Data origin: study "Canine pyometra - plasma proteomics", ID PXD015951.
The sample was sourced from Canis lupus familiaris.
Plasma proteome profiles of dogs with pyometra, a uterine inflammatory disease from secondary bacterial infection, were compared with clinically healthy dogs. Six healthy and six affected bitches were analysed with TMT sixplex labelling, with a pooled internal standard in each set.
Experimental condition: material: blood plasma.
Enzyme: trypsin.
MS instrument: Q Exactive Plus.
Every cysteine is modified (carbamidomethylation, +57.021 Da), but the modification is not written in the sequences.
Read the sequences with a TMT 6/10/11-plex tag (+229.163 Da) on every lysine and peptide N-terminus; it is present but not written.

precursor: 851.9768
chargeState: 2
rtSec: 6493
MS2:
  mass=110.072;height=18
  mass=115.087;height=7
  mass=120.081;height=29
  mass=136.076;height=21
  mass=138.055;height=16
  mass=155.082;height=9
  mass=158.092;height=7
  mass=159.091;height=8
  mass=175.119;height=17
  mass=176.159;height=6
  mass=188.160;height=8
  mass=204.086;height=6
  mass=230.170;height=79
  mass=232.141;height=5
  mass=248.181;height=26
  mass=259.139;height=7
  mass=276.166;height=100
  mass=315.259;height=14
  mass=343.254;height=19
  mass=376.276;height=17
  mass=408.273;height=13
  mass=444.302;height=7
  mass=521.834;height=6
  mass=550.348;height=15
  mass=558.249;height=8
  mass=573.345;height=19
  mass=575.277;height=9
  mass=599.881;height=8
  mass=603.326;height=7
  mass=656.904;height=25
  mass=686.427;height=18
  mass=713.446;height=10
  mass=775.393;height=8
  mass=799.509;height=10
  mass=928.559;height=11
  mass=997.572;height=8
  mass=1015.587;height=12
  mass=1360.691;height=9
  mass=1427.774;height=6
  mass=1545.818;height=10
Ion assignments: y(1) 175.119; y(2) 276.166; y(5) 575.277; y(7) 775.393; y(12) 1360.691; b(1) 343.254; b(2) 444.302; b(3) 573.345; b(4) 686.427; b(5) 799.509; b(6) 928.559; b(7) 1015.587; b(11) 1427.774; y(1)-NH3 158.092; y(2)-NH3 259.139; y(5)-NH3 558.249; b(7)-H2O 997.572; a(1) 315.259; whole tag 230.170
First choice: ITELLESLPSDTR
Probability: 0.99
Modified residues: only the fixed ones; Molecular formula: C71[13C]4H128N17[15N]O26; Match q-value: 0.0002; Protein: Serpin family G member 1 (SERPING1, A0A8P0NZC4); Taxon: Canis lupus; Observed mass: 1701.939 Da; Order not fixed by the main ion series: P9-D11